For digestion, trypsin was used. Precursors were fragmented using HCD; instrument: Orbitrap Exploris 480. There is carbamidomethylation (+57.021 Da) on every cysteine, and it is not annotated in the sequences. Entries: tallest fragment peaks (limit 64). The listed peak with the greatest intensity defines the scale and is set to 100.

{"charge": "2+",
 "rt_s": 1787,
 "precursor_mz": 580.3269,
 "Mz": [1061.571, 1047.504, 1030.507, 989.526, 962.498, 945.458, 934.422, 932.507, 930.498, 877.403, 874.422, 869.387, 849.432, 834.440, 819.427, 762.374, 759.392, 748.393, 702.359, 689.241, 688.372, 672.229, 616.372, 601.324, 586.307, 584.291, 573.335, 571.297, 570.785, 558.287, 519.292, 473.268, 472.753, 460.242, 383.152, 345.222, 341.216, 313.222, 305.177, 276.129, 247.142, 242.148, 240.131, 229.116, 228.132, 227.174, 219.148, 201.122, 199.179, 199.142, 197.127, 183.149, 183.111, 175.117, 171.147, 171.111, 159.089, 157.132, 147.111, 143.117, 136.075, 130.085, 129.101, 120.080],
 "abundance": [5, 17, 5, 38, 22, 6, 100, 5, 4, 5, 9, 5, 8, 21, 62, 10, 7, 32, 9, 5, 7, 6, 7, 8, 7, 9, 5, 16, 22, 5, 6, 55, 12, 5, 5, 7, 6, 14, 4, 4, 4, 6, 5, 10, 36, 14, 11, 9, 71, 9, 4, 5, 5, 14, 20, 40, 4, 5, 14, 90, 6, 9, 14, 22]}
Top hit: AVGIAFQPASAK - probable, 85%; AVGLAFQPASAK - unlikely, 15%
Modifications: none
Elemental formula: C53H86N14O15
Calculated monoisotopic mass: 1158.6397 Da
Precursor mass error: -0.4 ppm
Bond coverage: 8 of 11
Observed mass: 1158.639 Da
Interpreted peaks (first sequence): {"y1": 147.111, "y3": 305.177, "y5": 473.268, "y6": 601.324, "y7": 748.393, "y8": 819.427, "y9": 932.507, "y10": 989.526, "b2": 171.111, "b3": 228.132, "b4": 341.216, "y1-H2O": 129.101, "y1-NH3": 130.085, "y2-NH3": 201.122, "a2": 143.117, "a4": 313.222, "int. GIA": 242.148, "int. FQ": 276.129, "Imm-F": 120.080}